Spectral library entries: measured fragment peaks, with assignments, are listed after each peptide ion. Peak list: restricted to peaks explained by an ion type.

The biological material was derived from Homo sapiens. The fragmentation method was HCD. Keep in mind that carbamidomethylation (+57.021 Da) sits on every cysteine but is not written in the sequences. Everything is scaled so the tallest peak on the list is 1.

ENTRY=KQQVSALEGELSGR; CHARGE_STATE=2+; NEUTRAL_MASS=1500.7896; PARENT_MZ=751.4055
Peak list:
• 175.1197 → 0.05 <y1>
• 228.1355 → 0.05 <QV internal>
• 239.1517 → 0.21 <b2-18>
• 240.1351 → 0.23 <b2-17>
• 257.1254 → 0.09 <QQ internal>
• 257.1620 → 0.14 <b2>
• 319.1737 → 0.05 <y3>
• 356.1936 → 0.04 <QQV internal>
• 367.2110 → 0.04 <b3-18>
• 368.1947 → 0.12 <b3-17>
• 385.2204 → 0.14 <b3>
• 432.2581 → 0.13 <y4>
• 456.2960 → 0.04 <a4>
• 467.2622 → 0.08 <b4-17>
• 484.2887 → 0.16 <b4>
• 618.3237 → 0.39 <y6>
• 642.3605 → 0.04 <b6>
• 678.3528 → 0.19 <y13-18^2>
• 742.3989 → 0.11 <precursor-18^2>
• 742.8950 → 0.32 <precursor-17^2>
• 747.3647 → 0.32 <y7>
• 860.4468 → 0.39 <y8>
• 931.4858 → 0.27 <y9>
• 1018.5200 → 1.00 <y10>
• 1117.5884 → 0.50 <y11>
• 1227.6472 → 0.07 <y12-18>
• 1228.6287 → 0.14 <y12-17>
• 1245.6533 → 0.75 <y12>
• 1356.6896 → 0.11 <y13-17>
//
Reliability: confident

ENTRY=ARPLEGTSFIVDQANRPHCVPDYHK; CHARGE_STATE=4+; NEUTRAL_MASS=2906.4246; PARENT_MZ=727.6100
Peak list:
• 211.1192 → 0.13 <b2-17>
• 213.0875 → 0.07 <PD internal>
• 228.1463 → 0.08 <b2>
• 266.1619 → 0.16 <y2-18>
• 273.1348 → 0.07 <YH-28 internal>
• 284.1712 → 0.22 <y2>
• 301.1295 → 0.35 <YH internal>
• 376.1505 → 0.06 <PDY internal>
• 397.7116 → 0.15 <b8-18^2>
• 429.2248 → 0.07 <y3-18>
• 447.2347 → 0.44 <y3>
• 471.2445 → 0.13 <b9-18^2>
• 480.2502 → 0.09 <b9^2>
• 513.2076 → 0.11 <PDYH internal>
• 567.3298 → 0.13 <b5>
• 624.3486 → 0.09 <b6>
• 641.3033 → 0.08 <y5-18>
• 659.3156 → 0.37 <y5>
• 697.3942 → 0.06 <a7>
• 707.3805 → 0.07 <b7-18>
• 708.3697 → 0.06 <b7-17>
• 725.3980 → 0.11 <b7>
• 747.3527 → 0.12 <y12^2>
• 758.3819 → 0.06 <y6>
• 784.4313 → 0.10 <a8>
• 794.4147 → 0.40 <b8-18>
• 802.3781 → 0.07 <y13-18^2>
• 802.8734 → 0.10 <y13-17^2>
• 811.3846 → 0.13 <y13^2>
• 812.4251 → 0.46 <b8>
• 859.8933 → 0.07 <y14-18^2>
• 868.9012 → 0.24 <y14^2>
• 878.4576 → 0.05 <b16^2>
• 918.4324 → 0.43 <y15^2>
• 931.4974 → 0.31 <a9>
• 959.4949 → 1.00 <b9>
• 974.9758 → 0.09 <y16^2>
• 1044.5826 → 0.19 <a10>
• 1072.5778 → 0.36 <b10>
• 1152.5315 → 0.06 <y9>
• 1286.6652 → 0.07 <b12>
//
Reliability: confident

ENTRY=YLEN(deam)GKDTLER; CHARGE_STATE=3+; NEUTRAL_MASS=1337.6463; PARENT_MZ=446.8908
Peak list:
• 102.0552 → 0.06 <Imm-E>
• 136.0755 → 1.00 <Imm-Y>
• 158.0922 → 0.02 <y1-17>
• 175.1186 → 0.15 <y1>
• 186.1230 → 0.08 <GK internal>
• 197.1281 → 0.08 <TL-18 internal>
• 199.0708 → 0.03 <DT-18 internal>
• 215.1386 → 0.12 <TL internal>
• 217.0806 → 0.02 <DT internal>
• 225.1213 → 0.02 <LE-18 internal>
• 243.1338 → 0.05 <LE internal>
• 249.1592 → 0.30 <a2>
• 277.1544 → 0.03 <b2>
• 304.1611 → 0.05 <y2>
• 381.2107 → 0.03 <y6^2>
• 409.7209 → 0.11 <y7^2>
• 417.2447 → 0.06 <y3>
• 467.2334 → 0.07 <y8^2>
• 518.2924 → 0.18 <y4>
• 522.7496 → 0.17 <y9-18^2>
• 531.7535 → 0.05 <y9^2>
• 588.2974 → 0.05 <y10^2>
• 615.3080 → 0.03 <y5-18>
• 633.3188 → 0.35 <y5>
• 761.4161 → 0.03 <y6>
• 818.4338 → 0.10 <y7>
• 933.4630 → 0.10 <y8>
//
Reliability: confident

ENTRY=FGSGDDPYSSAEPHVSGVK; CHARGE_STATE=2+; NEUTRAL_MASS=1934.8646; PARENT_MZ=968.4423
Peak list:
• 120.0809 → 0.10 <Imm-F>
• 136.0763 → 0.05 <Imm-Y>
• 292.1317 → 0.09 <b3>
• 390.2346 → 0.21 <y4>
• 464.1771 → 0.14 <b5>
• 489.3017 → 0.10 <y5>
• 561.1895 → 0.14 <b6-18>
• 579.2047 → 0.30 <b6>
• 679.3438 → 0.12 <y13^2>
• 723.4164 → 1.00 <y7>
• 839.3193 → 0.34 <b8>
• 923.4870 → 0.15 <y9>
• 1010.5253 → 0.39 <y10>
• 1097.5675 → 0.45 <y11>
• 1260.6172 → 0.13 <y12>
• 1357.6642 → 0.72 <y13>
//
Reliability: confident

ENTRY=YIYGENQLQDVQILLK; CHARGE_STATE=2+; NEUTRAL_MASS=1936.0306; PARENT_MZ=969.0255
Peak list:
• 129.1028 → 0.09 <y1-18>
• 136.0761 → 0.79 <Imm-Y>
• 147.1134 → 0.08 <y1>
• 249.1606 → 1.00 <a2>
• 260.1972 → 0.21 <y2>
• 277.1558 → 0.57 <b2>
• 350.1379 → 0.10 <YGE internal>
• 373.2838 → 0.55 <y3>
• 486.3649 → 0.14 <y4>
• 614.4327 → 0.13 <y5>
• 828.5219 → 0.35 <y7>
• 939.5587 → 0.15 <y8-17>
• 956.5844 → 0.69 <y8>
• 1069.6615 → 0.79 <y9>
• 1197.7253 → 0.20 <y10>
• 1294.7443 → 0.22 <y11-17>
• 1311.7701 → 0.55 <y11>
• 1497.8259 → 0.17 <y13>
//
Reliability: confident